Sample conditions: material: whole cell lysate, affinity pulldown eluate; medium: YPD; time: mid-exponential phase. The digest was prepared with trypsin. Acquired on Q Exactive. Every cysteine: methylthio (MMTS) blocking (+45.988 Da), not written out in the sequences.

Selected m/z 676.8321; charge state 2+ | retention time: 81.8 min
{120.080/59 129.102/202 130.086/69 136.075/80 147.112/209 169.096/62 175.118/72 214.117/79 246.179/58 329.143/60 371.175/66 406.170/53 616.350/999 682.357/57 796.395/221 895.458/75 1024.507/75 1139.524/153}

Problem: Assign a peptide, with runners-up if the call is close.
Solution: VNDEVNYQLMK
Assignment confidence: 99%

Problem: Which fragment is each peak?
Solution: 129.102 -> y(1)-H2O | 130.086 -> y(1)-NH3 | 136.075 -> Imm-Y | 147.112 -> y(1) | 214.117 -> b(2) | 329.143 -> b(3) | 406.170 -> internal NYQ | 682.357 -> y(5) | 796.395 -> y(6) | 895.458 -> y(7) | 1024.507 -> y(8) | 1139.524 -> y(9)

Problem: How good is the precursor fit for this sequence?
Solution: The theoretical value, m/z 676.8294, yields a relative error of +4.0 ppm.

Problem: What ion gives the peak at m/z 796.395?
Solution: The ion y(6) gives the peak at m/z 796.395; it corresponds to the last 6 residues (NYQLMK), charge 1+.

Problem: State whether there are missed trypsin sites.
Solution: No site was missed.

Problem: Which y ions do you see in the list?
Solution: y1, y5, y6, y7, y8 and y9.